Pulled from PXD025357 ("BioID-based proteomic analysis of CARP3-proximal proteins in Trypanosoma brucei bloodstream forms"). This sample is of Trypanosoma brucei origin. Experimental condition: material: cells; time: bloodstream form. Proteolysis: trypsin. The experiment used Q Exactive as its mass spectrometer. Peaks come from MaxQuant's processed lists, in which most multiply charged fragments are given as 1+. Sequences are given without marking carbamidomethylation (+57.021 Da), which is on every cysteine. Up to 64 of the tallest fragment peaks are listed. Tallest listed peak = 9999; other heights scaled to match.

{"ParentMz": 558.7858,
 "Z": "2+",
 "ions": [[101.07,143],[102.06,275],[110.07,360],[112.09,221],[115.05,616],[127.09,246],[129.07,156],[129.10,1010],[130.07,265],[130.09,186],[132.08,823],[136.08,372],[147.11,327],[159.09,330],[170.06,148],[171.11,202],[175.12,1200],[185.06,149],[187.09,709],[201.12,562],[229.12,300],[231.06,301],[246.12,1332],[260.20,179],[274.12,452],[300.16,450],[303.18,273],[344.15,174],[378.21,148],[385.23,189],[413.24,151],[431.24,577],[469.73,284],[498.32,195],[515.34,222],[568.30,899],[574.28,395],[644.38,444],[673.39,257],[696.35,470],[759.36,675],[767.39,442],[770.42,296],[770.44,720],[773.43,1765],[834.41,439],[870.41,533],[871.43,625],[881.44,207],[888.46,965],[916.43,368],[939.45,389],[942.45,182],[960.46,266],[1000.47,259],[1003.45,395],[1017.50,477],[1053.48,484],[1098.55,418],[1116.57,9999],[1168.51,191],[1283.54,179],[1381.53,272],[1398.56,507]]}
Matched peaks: 175.12 = y1 +R | 515.34 = y4 +LAR | 644.38 = y5 +E | 773.43 = y6 +E | 888.46 = y7 +D | 1017.50 = y8 +E | 229.12 = b2 +VE | 344.15 = b3 +D | 942.45 = b8 | 385.23 = y3-NH3 | 498.32 = y4-NH3 | 378.21 = y6-H2O++ | 871.43 = y7-NH3 | 1000.47 = y8-NH3 | 201.12 = a2 | 1116.57 = prec | 102.06 = imm E | 112.09 = imm R-NH3
Proposed peptide: VEDEELARR 99%
Formula: C45H77N15O18
Monoisotopic mass: 1115.5571 Da
Bonds covered: 6 of 8
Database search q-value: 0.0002
Species: Trypanosoma brucei